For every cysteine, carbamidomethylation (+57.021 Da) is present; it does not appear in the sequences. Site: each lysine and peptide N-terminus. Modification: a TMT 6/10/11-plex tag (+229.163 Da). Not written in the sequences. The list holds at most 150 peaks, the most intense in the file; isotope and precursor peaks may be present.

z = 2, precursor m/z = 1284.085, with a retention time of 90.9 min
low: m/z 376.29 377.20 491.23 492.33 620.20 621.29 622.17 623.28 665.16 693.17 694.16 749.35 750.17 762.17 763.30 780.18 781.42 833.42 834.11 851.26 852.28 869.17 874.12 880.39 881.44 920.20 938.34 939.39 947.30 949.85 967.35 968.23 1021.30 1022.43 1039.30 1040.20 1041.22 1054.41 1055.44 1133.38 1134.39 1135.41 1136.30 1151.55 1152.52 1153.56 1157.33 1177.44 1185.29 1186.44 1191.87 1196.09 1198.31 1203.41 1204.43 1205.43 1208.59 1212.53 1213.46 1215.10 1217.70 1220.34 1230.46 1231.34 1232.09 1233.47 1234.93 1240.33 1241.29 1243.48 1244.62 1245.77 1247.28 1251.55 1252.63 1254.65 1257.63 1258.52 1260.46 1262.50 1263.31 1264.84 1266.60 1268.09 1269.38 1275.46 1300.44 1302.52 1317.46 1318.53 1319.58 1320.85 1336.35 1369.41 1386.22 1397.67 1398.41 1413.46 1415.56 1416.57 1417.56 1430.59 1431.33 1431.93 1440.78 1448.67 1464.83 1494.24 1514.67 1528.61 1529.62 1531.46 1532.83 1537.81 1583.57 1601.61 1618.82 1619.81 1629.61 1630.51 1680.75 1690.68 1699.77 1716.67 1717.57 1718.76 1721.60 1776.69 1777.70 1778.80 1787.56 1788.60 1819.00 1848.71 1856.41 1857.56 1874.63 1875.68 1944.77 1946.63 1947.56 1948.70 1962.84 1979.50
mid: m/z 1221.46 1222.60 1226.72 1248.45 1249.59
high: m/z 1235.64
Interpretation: DYNASASTIS[+79.9663]PPSSMEEDK (0.90); alternatively DYNASASTISPPS[+79.9663]SMEEDK (0.05)
These differ only in where the modification sits.
Modified residues: phosphorylation on S10 | Calculated mass: 2566.1552 Da | Explained intensity: 14% | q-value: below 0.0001 | Protein's organism: Mus musculus | Observed mass: 2566.155 Da | Order not fixed by the main ion series: D1-I9, P12-K19
Fragment matches (best match): 1248.45 is y9, 1221.46 is b10-H3PO4, 1152.52 is b9, 1416.57 is b11, 1153.56 is b9+i, 1417.56 is b11+i

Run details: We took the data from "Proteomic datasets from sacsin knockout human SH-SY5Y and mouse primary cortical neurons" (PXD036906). The sample is from Mus musculus. Protease for the digest: trypsin. Fragmentation: CID. Low-resolution MS/MS; allow 0.5 m/z on fragment masses.